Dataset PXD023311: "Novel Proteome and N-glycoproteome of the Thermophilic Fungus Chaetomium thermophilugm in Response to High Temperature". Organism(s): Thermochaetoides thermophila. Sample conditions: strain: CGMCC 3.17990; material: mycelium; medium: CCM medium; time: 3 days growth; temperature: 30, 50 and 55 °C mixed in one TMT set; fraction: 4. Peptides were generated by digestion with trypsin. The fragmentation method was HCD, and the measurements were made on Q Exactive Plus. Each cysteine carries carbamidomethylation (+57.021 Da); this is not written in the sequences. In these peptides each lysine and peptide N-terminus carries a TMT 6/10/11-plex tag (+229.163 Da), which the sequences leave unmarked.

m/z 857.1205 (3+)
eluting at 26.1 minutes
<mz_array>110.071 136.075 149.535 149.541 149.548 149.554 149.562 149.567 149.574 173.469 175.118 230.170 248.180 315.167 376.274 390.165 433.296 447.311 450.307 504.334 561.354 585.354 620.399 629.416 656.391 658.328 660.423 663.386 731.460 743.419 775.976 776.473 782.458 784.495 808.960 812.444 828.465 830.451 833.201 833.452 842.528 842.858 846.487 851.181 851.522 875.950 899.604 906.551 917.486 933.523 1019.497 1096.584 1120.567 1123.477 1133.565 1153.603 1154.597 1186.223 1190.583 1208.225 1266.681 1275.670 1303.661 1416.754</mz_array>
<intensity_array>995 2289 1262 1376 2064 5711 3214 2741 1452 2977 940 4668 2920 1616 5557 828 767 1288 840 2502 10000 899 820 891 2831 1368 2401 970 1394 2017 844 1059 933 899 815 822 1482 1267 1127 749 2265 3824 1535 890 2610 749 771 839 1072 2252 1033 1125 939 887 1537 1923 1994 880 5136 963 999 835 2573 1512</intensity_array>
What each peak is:
y1 +K	376.274
y2 +A	447.311
y3 +G	504.334
y4 +G	561.354
y5 +V	660.423
y6 +A	731.460
y7 +D	846.487
y8 +S	933.523
y9 +Y	1096.584
y10 +G	1153.603
y11 +L	1266.681
b4	585.354
b5 +A	656.391
b6 +S	743.419
b7 +S	830.451
b8 +S	917.486
b10 +TD	1133.565
b11 +G	1190.583
b12 +I	1303.661
b13 +L	1416.754
b7-H2O	812.444
a12	1275.670
Y immonium	136.075
tag ion	230.170
y10 iso1	1154.597
Proposed peptides: {"LGNAASSSTDGILGYSDAVGGAK": "99%"}
Modifications: only the fixed ones
Elemental formula: C104[13C]8H183N27[15N]2O39
Calculated mass: 2568.3437 Da
Error: -1.6 ppm
Share of listed intensity explained: 51%
Cleavages seen: 18 of 22
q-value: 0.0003
Protein: 40S ribosomal protein s10-like protein (CTHT_0002550, G0RZD2)
Residues: 352-374
Organism: Chaetomium thermophilum
Neutral mass: 2568.340 Da
Residues whose order the peaks leave open: L1-A4, T9-D10